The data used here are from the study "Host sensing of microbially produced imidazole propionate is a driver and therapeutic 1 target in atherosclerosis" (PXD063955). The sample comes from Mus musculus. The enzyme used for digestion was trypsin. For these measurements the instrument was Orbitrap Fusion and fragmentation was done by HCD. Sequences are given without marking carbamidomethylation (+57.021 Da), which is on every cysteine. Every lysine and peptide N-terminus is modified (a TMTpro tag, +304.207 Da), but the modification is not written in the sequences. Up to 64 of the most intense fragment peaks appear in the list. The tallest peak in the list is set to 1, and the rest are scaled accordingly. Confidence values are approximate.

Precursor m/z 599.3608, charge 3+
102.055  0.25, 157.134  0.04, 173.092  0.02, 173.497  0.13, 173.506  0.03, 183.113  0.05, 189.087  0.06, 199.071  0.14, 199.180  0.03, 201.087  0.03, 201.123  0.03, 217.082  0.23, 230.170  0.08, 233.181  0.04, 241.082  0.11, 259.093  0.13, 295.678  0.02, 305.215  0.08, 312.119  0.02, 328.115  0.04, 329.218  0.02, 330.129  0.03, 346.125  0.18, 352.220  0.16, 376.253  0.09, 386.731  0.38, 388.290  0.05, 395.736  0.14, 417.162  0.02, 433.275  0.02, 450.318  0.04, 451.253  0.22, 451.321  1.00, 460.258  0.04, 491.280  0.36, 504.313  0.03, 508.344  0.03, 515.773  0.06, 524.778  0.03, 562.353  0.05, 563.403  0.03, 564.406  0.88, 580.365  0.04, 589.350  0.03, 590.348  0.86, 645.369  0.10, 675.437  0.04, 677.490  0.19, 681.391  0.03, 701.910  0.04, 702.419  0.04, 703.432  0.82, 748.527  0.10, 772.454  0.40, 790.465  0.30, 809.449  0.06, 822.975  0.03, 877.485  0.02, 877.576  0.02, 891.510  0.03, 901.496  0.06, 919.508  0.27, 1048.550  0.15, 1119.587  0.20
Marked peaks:
mz,ion
451.321,y(1)
564.406,y(2)
677.490,y(3)
748.527,y(4)
877.576,y(5)
376.253,b(1)
491.280,b(2)
590.348,b(3)
703.432,b(4)
790.465,b(5)
919.508,b(6)
1048.550,b(7)
1119.587,b(8)
701.910,y(10)-18^2
772.454,b(5)-18
901.496,b(6)-18
562.353,a(3)
675.437,a(4)
891.510,a(6)
173.092,EA-28 internal
183.113,LS-18 internal
189.087,SE-28 internal
199.071,SE-18 internal
201.087,EA internal
201.123,LS internal
217.082,SE internal
241.082,EE-18 internal
259.093,EE internal
312.119,EEA-18 internal
328.115,SEE-18 internal
330.129,EEA internal
346.125,SEE internal
417.162,SEEA internal
102.055,imm E
305.215,tag ion
Rank 1: ADVLSEEAILK, probability 0.99
Chemical formula: C68[13C]14H140N14[15N]4O25; Theoretical neutral mass: 1795.0588 Da; Mass error: +1.0 ppm; Intensity explained: 79%; Cleavages seen: 10 of 10; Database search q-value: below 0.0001; Protein match: eIF5-mimic protein 1 (Bzw2, Q91VK1); Residues: 370-380; Residues the ladder does not order: none